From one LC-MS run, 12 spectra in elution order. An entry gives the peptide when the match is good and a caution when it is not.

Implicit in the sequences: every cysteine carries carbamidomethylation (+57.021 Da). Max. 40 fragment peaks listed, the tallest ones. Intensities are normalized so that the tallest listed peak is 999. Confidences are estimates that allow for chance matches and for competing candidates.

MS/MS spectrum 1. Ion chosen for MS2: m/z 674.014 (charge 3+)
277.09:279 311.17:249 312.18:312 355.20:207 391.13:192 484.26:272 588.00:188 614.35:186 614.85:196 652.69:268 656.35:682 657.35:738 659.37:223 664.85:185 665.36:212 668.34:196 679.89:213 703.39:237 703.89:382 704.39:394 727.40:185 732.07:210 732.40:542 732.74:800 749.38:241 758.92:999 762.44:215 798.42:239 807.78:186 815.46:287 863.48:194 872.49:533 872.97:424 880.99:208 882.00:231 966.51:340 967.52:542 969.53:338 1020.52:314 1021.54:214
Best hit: M[Oxidation]ENLGTAGARPPPPPGGEKK 0.60
Measured neutral mass: 2019.020 Da
Annotated peaks: 679.89 y14++, 758.92 y16++ +GT, 815.46 y17++ +L, 872.49 y18++ +N, 277.09 b2 +M[Oxidation]E, 391.13 b3 +N, 863.48 y18-H2O++, 652.69 p-CH4SO+++, 668.34 p-NH3+++

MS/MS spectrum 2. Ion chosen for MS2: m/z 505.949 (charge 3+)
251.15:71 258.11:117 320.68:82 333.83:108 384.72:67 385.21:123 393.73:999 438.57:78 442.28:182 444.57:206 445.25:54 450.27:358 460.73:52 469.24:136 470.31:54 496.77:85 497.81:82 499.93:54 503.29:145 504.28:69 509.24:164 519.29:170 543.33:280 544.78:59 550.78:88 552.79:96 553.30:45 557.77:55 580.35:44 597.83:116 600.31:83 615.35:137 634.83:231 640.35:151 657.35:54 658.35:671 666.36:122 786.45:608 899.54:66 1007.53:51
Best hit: ALHTLREDAPPAPK 0.90
Molecular formula: C67H110N20O20; Monoisotopic mass: 1514.8205 Da; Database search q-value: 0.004; Source protein: Dienelactone hydrolase family protein (MXAN_7109, Q1CWK1); Measured neutral mass: 1514.825 Da; Order taken from the database: A1-L2, T4-D8, P11-K14
Annotated peaks: 580.35 y6, 597.83 y11++, 666.36 y12++ +H, 444.57 y12+++, 1007.53 b9, 552.79 b10++ +P, 657.35 y12-H2O++
Apparently also in the isolation window: LLKDTPAVR/2 at m/z 506.81, with 442.28 y4, 543.33 y5, 658.35 y6, 786.45 y7, 899.54 y8

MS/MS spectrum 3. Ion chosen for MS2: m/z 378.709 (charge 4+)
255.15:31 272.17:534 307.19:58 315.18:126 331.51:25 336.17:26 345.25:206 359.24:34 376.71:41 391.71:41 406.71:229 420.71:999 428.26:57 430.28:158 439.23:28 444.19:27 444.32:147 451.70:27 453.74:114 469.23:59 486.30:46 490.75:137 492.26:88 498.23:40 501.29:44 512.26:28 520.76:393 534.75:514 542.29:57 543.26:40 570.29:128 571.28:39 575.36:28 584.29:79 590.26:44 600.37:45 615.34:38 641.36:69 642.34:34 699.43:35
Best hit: GGGDRRPSGPMVVVK 0.90
Molecular formula: C63H110N22O19S; Monoisotopic mass: 1510.8038 Da; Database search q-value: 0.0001; Measured neutral mass: 1510.807 Da; Order taken from the database: G1-G9, V13-K15
Annotated peaks: 345.25 y3 +VVK, 444.32 y4 +V, 575.36 y5 +M, 420.71 b9++, 469.23 b10++ +P, 534.75 b11++ +M, 584.29 b12++ +V

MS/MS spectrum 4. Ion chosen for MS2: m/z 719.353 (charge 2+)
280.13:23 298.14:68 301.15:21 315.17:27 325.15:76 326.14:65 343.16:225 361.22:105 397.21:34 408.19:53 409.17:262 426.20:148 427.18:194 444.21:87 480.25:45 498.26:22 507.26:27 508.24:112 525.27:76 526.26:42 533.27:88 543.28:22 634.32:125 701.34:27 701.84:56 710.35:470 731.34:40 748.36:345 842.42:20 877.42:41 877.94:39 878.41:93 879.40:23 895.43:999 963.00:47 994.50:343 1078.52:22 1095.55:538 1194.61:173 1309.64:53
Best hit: QDVTVFNTGDSVR 0.99
Molecular formula: C60H96N18O23; Monoisotopic mass: 1436.6896 Da; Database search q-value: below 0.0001; Source protein: Large ribosomal subunit protein bL19 (rplS, Q1D6I1); Measured neutral mass: 1436.691 Da; Order taken from the database: G9-D10, S11-R13
Annotated peaks: 361.22 y3 +SVR, 533.27 y5 +GD, 634.32 y6 +T, 748.36 y7 +N, 895.43 y8 +F, 994.50 y9 +V, 1095.55 y10 +T, 1194.61 y11 +V, 1309.64 y12 +D, 343.16 b3 +QDV, 444.21 b4 +T, 543.28 b5 +V, 731.34 y7-NH3, 877.42 y8-H2O, 1078.52 y10-NH3, 325.15 b3-H2O, 326.14 b3-NH3, 426.20 b4-H2O, 427.18 b4-NH3, 525.27 b5-H2O, 315.17 a3, 710.35 p-H2O++

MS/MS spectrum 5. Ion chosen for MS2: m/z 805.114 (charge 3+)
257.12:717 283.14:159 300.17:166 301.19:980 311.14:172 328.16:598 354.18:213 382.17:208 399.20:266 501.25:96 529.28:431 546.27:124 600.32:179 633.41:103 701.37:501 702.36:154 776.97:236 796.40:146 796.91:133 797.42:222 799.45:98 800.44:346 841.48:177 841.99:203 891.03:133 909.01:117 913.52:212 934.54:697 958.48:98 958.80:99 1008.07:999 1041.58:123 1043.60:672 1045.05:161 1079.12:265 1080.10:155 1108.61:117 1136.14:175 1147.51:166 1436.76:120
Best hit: AANAAFSVEGKQLVTAPMPGKVVK 0.90
Molecular formula: C108H181N29O31S; Monoisotopic mass: 2412.3199 Da; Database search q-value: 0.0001; Source protein: Biotin/lipoic acid binding domain protein (MXAN_1110, Q1DDA3); Measured neutral mass: 2412.320 Da; Order taken from the database: G10-K24
Annotated peaks: 776.97 y15++, 841.48 y16++ +E, 891.03 y17++ +V, 934.54 y18++ +S, 1008.07 y19++ +F, 1043.60 y20++ +A, 1079.12 y21++ +A, 1136.14 y22++ +N, 257.12 b3 +AAN, 328.16 b4 +A, 399.20 b5 +A, 546.27 b6 +F, 311.14 b4-NH3, 382.17 b5-NH3, 300.17 a4, 799.45 p-NH3+++

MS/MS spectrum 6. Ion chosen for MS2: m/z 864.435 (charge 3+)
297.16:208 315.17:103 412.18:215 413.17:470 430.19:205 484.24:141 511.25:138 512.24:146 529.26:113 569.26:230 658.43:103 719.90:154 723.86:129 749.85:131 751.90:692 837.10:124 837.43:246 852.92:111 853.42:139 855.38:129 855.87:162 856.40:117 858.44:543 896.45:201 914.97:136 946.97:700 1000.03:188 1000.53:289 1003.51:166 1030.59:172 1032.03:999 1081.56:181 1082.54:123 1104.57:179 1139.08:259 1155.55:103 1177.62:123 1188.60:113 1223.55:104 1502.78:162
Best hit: QSVDVGITSSDPEVM[Oxidation]GSLDKELIR 0.99
Molecular formula: C108H183N29O42S; Monoisotopic mass: 2590.2796 Da; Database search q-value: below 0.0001; Source protein: FHA domain/TonB domain protein (MXAN_4867, Q1D2U8); Measured neutral mass: 2590.283 Da; Order taken from the database: Q1-S2, S10-D11, P12-V14, G16-D19, K20-R24
Annotated peaks: 658.43 y5, 1030.59 y9, 1177.62 y10 +M[Oxidation], 1502.78 y13 +PEV, 751.90 y13++, 852.92 y15++ +SD, 896.45 y16++ +S, 946.97 y17++ +T, 1003.51 y18++ +I, 1032.03 y19++ +G, 1081.56 y20++ +V, 1139.08 y21++ +D, 1188.60 y22++ +V, 315.17 b3 +QSV, 430.19 b4 +D, 529.26 b5 +V, 719.90 y13-CH4SO++, 914.97 y17-CH4SO++, 1000.03 y19-CH4SO++, 297.16 b3-H2O, 412.18 b4-H2O, 413.17 b4-NH3, 511.25 b5-H2O, 512.24 b5-NH3, 569.26 b6-NH3, 858.44 p-H2O+++, 853.42 y15++ isotope, 1000.53 y19-CH4SO++ isotope

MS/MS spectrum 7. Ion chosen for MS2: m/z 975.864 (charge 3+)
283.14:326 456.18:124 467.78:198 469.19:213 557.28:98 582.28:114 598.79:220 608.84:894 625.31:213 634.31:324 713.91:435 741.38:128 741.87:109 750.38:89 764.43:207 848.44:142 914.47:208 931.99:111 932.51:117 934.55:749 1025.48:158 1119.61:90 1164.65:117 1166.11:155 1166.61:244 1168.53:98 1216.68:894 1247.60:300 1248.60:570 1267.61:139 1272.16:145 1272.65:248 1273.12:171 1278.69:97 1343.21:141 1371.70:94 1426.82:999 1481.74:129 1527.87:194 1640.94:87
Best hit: QLEDLESNLATALTPLPGQPGAAGILAHK 0.60
Measured neutral mass: 2924.570 Da
Annotated peaks: 934.55 y10, 467.78 y10++, 1216.68 y13 +PGQ, 608.84 y13++, 1426.82 y15 +PL, 713.91 y15++, 1527.87 y16 +T, 764.43 y16++, 1640.94 y17 +L, 582.28 b5-NH3, 1025.48 b9-NH3, 1267.61 b12-H2O, 1481.74 b14-H2O, 283.14 internal PGQ

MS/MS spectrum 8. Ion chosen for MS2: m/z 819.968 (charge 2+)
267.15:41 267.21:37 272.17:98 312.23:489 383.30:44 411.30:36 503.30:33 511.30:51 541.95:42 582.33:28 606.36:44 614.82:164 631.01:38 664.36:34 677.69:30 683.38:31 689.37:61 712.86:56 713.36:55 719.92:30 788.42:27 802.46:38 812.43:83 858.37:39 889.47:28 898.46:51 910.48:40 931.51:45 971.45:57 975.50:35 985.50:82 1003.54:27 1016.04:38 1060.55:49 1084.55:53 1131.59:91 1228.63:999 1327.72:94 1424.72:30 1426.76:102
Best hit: IVVVPAEELWLNTR 0.99
Molecular formula: C76H123N19O21; Monoisotopic mass: 1637.9141 Da; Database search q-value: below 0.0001; Source protein: Uncharacterized protein (MXAN_5266, Q1D1Q5); Measured neutral mass: 1637.921 Da; Order taken from the database: I1-V2, L11-R14
Annotated peaks: 503.30 y4, 689.37 y5 +W, 802.46 y6 +L, 931.51 y7 +E, 1060.55 y8 +E, 1131.59 y9 +A, 1228.63 y10 +P, 614.82 y10++, 1327.72 y11 +V, 664.36 y11++, 1426.76 y12 +V, 312.23 b3 +IVV, 411.30 b4 +V, 383.30 a4

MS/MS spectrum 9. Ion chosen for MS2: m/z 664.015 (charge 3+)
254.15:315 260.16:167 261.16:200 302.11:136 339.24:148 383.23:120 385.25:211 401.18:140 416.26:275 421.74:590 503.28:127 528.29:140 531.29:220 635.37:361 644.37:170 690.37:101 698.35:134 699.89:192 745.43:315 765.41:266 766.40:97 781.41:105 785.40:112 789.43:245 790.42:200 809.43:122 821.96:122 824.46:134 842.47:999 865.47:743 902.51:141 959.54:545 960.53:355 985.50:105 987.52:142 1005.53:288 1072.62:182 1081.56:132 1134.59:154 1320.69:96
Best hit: SLSPTLAWEYPTLDGLAR 0.90
Molecular formula: C91H140N22O28; Monoisotopic mass: 1989.0207 Da; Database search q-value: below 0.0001; Source protein: Polyketide synthase type I (MXAN_4530, Q1D3S5); Measured neutral mass: 1989.023 Da; Order taken from the database: S1-W8, G15-R18
Annotated peaks: 416.26 y4, 531.29 y5 +D, 644.37 y6 +L, 745.43 y7 +T, 842.47 y8 +P, 421.74 y8++, 1005.53 y9 +Y, 503.28 y9++, 1134.59 y10 +E, 985.50 b9, 824.46 y8-H2O, 987.52 y9-H2O, 260.16 a3, 383.23 internal PTLA, 698.35 internal PTLAWE

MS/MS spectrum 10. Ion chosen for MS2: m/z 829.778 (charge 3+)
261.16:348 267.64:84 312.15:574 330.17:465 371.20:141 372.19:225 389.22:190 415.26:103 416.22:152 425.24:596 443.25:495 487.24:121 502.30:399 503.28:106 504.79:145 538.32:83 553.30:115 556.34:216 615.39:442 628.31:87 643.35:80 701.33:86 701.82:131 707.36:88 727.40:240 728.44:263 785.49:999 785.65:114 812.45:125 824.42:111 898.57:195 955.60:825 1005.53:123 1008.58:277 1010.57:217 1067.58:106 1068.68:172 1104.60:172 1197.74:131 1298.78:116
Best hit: DLTIISNNCGTTELGLGILLQNK 0.99
Molecular formula: C106H183N29O37S; Monoisotopic mass: 2486.3050 Da; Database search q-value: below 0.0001; Source protein: 3-oxoacid CoA-transferase family, subunit A (MXAN_3790, Q1D5V1); Measured neutral mass: 2486.312 Da; Order taken from the database: D1-T3, S6-T11, G17-I18, N22-K23
Annotated peaks: 261.16 y2 +NK, 389.22 y3 +Q, 502.30 y4 +L, 615.39 y5 +L, 785.49 y7 +GI, 898.57 y8 +L, 955.60 y9 +G, 1068.68 y10 +L, 1197.74 y11 +E, 1298.78 y12 +T, 330.17 b3 +DLT, 443.25 b4 +I, 556.34 b5 +I, 371.20 y3-H2O, 372.19 y3-NH3, 312.15 b3-H2O, 425.24 b4-H2O, 538.32 b5-H2O, 415.26 a4

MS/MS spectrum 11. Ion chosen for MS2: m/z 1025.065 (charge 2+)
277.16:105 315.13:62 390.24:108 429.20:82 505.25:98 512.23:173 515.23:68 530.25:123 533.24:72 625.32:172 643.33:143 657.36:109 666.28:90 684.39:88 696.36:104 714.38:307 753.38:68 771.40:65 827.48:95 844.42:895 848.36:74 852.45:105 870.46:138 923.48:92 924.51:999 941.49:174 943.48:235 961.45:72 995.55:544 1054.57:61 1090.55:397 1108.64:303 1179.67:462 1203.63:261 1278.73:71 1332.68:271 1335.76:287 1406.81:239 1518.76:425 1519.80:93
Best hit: DLAETIAGVALAPLGPAGEVGK 0.99
Molecular formula: C91H153N23O30; Monoisotopic mass: 2048.1154 Da; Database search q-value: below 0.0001; Source protein: Uncharacterized protein (MXAN_1705, Q1DBL7); Measured neutral mass: 2048.115 Da; Order taken from the database: D1-E4, P13-L14, P16-K22
Annotated peaks: 657.36 y7, 924.51 y10 +PLG, 995.55 y11 +A, 1108.64 y12 +L, 1179.67 y13 +A, 1278.73 y14 +V, 1406.81 y16 +AG, 429.20 b4, 530.25 b5 +T, 643.33 b6 +I, 714.38 b7 +A, 771.40 b8 +G, 870.46 b9 +V, 941.49 b10 +A, 1054.57 b11 +L, 1335.76 b14 +APL, 512.23 b5-H2O, 625.32 b6-H2O, 696.36 b7-H2O, 753.38 b8-H2O, 852.45 b9-H2O, 923.48 b10-H2O
Apparently also in the isolation window: MGSSGIWELFVPEVGEGTR/2 at m/z 1026.00, with 533.24 b6, 844.42 y8, 848.36 b8, 943.48 y9, 961.45 b9, 1090.55 y10, 1203.63 y11, 1332.68 y12, 1518.76 y13

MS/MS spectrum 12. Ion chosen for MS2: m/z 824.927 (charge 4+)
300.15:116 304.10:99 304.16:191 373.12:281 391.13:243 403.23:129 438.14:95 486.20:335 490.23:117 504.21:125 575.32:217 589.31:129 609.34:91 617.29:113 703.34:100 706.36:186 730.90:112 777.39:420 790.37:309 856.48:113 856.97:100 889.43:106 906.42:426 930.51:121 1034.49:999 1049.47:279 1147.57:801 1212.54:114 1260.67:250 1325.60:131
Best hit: VAEVPVHLQAALTEIGTLELYCVSNVADER 0.90
Molecular formula: C144H234N38O48S; Monoisotopic mass: 3295.6758 Da; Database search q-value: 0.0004; Source protein: Heat shock protein 70 family protein (MXAN_5323, Q1D1K0); Measured neutral mass: 3295.679 Da; Order taken from the database: V1-E3, V4-E19, N25-V26, A27-D28, E29-R30
Annotated peaks: 304.16 y2 +ER, 490.23 y4 +AD, 703.34 y6 +NV, 790.37 y7 +S, 889.43 y8 +V, 1049.47 y9 +C, 1212.54 y10 +Y, 1325.60 y11 +L, 300.15 b3 +VAE, 856.48 b17-H2O++, 856.97 b17-NH3++
Apparently also in the isolation window: DMGSIIQEAMATVER/2 at m/z 825.89, with 304.10 b3, 391.13 b4, 403.23 y3, 575.32 y5, 777.39 y7, 1034.49 y9, 1260.67 y11

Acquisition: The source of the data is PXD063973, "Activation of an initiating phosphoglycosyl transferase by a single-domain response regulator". Taxon: Myxococcus xanthus DK 1622. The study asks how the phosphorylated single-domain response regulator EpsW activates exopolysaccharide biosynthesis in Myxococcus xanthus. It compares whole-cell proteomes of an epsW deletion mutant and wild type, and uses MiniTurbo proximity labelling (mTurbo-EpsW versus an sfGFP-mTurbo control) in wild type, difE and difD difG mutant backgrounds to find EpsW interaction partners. Sample conditions: strain: DK1622 background; material: cells. Digestion: trypsin. MS/MS on Orbitrap Exploris 480, fragmentation by HCD.